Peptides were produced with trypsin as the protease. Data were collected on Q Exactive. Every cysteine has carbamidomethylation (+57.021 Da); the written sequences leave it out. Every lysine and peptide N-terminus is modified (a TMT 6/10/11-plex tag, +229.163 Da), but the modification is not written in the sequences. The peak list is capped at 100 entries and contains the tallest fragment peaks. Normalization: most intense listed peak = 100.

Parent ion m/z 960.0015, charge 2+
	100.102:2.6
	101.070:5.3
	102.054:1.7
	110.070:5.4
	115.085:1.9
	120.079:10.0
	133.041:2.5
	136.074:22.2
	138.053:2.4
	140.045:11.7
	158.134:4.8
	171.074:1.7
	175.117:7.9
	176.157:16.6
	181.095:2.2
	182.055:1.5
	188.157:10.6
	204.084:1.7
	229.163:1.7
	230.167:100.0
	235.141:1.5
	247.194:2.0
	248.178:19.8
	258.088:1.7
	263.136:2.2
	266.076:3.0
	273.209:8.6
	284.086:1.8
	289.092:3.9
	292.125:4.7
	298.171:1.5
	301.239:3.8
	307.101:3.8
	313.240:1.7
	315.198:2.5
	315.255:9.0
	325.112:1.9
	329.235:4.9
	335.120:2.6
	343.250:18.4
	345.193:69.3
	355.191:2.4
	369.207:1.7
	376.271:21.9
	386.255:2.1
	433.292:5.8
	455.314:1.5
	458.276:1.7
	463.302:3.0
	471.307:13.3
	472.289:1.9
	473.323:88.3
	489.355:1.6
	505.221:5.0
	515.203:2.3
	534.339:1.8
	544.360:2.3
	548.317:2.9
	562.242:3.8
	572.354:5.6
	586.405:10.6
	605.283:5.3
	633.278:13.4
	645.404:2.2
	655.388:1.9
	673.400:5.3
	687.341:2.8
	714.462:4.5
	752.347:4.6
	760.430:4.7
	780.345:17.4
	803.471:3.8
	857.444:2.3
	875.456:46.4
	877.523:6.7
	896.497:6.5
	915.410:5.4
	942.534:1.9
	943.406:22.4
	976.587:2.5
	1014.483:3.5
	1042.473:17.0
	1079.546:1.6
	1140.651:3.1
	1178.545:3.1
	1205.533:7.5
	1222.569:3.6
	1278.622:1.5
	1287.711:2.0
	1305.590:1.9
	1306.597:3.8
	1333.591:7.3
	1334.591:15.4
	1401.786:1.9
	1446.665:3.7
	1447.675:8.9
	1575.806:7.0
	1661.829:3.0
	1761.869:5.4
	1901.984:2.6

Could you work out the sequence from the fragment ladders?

The precursor, m/z 960.0015 with charge state 2+, has neutral mass 1917.988 Da.

y ladder as read from the C-terminus, with water plus a proton (19.018) as the base:
y1 376.271: +357.253 = K(+229.16)
y2 473.323: +97.052 = P
y3 586.405: +113.082 = L/I
y4 714.462: +128.057 = Q
y5 877.523: +163.061 = Y
y6 976.587: +99.064 = V
The last y ion falls 942.41 short of MH+, which corresponds to an unassigned stretch

b ladder (N-terminus first), start = proton (1.007):
b1 345.193: +344.186 = possibly D, after taking off the terminal +229.16
b2 505.221: +160.028 = C(+57.02)
b3 562.242: +57.021 = G
b4 633.278: +71.036 = A
b5 780.345: +147.067 = F
b6 943.406: +163.061 = Y
b7 1042.473: +99.067 = V
b8 1205.533: +163.060 = Y
b9 1333.591: +128.058 = Q
b10 1446.665: +113.074 = L/I
Beyond the last b ion, up to the whole peptide (MH+, less water): 454.32 = a mass that would fit K(+229.16) + P

Together the steps give <gap 344.186>CGAFYVYQLPK, with each open stretch written as its mass. Each L may be isoleucine.

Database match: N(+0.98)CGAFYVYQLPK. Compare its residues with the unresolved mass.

344.186: (+229.16)-N(+0.98), 344.190 by calculation
Its calculated mass is 1918.006 Da, and the precursor gives 1917.988.

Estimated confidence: high
What each peak is: y(1) (376.27), y(2) (473.32), y(3) (586.41), y(4) (714.46), y(5) (877.52), y(6) (976.59), b(1) (345.19), b(2) (505.22), b(3) (562.24), b(4) (633.28), b(5) (780.35), b(6) (943.41), b(7) (1042.47), b(8) (1205.53), b(9) (1333.59), b(10) (1446.67), y(2)-H2O (455.31), a(4) (605.28), a(5) (752.35), a(6) (915.41), a(7) (1014.48), a(9) (1305.59), int. YV-CO (235.14), int. YV (263.14), int. CGA (289.09), int. YQ (292.13), immonium Q (101.07), immonium F (120.08), immonium C(cam) (133.04), immonium Y (136.07), cleaved tag (230.17)